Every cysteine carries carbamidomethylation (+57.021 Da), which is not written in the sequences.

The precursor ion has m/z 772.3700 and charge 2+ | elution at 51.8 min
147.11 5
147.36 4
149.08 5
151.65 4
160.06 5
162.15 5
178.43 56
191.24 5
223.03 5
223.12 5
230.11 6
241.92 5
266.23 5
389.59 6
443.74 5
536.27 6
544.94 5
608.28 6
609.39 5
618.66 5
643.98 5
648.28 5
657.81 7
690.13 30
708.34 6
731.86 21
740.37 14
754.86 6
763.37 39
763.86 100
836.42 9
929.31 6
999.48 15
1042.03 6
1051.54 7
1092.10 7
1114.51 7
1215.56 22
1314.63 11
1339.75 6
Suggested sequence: QTVTDYGKDLM(ox)EK - 99%
Elemental formula: C65H106N16O25S; Calculated monoisotopic mass: 1542.7236 Da; Error: +1.2 ppm; Share of listed intensity explained: 53%; Cleavages seen: 8 of 12; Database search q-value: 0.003; From protein: Apolipoprotein A-II (APOA2, P02652); Measured neutral mass: 1542.725 Da
Matched peaks: y1 147.11, b2 230.11, y4 536.27, y10++ 608.28, y11++ 657.81, y12++ 708.34, precursor-CH4SO++ 740.37, precursor-H2O++ 763.37, precursor-NH3++ 763.86, y7 836.42, y8 999.48, y9 1114.51, y10 1215.56, y11 1314.63

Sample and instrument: Sample organism: Homo sapiens. Enzyme used for proteolysis: trypsin. Mass spectrometer: Orbitrap Fusion Lumos. Fragmentation method: HCD.